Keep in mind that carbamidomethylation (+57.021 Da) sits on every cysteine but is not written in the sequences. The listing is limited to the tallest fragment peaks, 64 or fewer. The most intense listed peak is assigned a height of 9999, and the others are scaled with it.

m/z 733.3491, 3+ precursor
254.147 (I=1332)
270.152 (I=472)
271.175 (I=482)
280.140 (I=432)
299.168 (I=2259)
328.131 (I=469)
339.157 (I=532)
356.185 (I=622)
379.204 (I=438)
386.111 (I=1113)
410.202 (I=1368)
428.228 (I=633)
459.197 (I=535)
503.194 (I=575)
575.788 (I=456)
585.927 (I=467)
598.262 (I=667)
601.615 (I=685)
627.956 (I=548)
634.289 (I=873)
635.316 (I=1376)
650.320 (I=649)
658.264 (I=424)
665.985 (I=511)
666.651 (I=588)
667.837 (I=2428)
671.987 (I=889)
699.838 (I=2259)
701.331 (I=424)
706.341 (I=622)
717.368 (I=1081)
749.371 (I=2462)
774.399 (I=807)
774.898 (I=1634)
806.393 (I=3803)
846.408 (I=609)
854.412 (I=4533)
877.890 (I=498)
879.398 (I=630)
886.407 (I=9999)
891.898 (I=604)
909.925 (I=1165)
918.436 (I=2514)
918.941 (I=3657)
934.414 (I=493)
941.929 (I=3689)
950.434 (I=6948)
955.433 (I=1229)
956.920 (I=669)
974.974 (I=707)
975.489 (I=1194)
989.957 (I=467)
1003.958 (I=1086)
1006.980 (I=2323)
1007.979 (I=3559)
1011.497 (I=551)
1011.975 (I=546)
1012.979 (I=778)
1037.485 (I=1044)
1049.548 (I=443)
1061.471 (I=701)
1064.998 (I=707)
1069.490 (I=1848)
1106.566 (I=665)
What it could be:
* ANLQCNVEM[Oxidation]QAINMHRPR, probability 0.50
* ANLQCNVEMQAINM[Oxidation]HRPR, probability 0.40
The doubt is over which residue is modified.
Annotation (top candidate):
* 271.175 = a_3
* 299.168 = b_3
* 410.202 = b_4-NH3
* 635.316 = y_10²⁺
* 667.837 = y_11-CH4SO²⁺
* 699.838 = y_11²⁺
* 717.368 = y_12-CH4SO²⁺
* 749.371 = y_12²⁺
* 774.399 = y_13-CH4SO²⁺
* 806.393 = y_13²⁺
* 854.412 = y_14-CH4SO²⁺
* 877.890 = y_14-NH3²⁺
* 886.407 = y_14²⁺
* 918.436 = y_15-CH4SO²⁺
* 918.941 = y_15-CH4SO²⁺ isotope
* 941.929 = y_15-NH3²⁺
* 950.434 = y_15²⁺
* 974.974 = y_16-CH4SO²⁺
* 1003.958 = b_17-NH3²⁺
* 1006.980 = y_16²⁺

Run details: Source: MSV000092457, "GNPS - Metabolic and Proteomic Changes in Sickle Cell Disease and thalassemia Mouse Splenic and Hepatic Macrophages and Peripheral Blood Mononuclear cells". The analysed material came from Mus musculus. Recorded for this sample: material: spleen macrophages; health: beta-thalassemia; genotype: Hbbth3/+ (heterozygous beta1/beta2 globin deletion). Proteins were digested with trypsin. Source instrument: timsTOF Pro 2.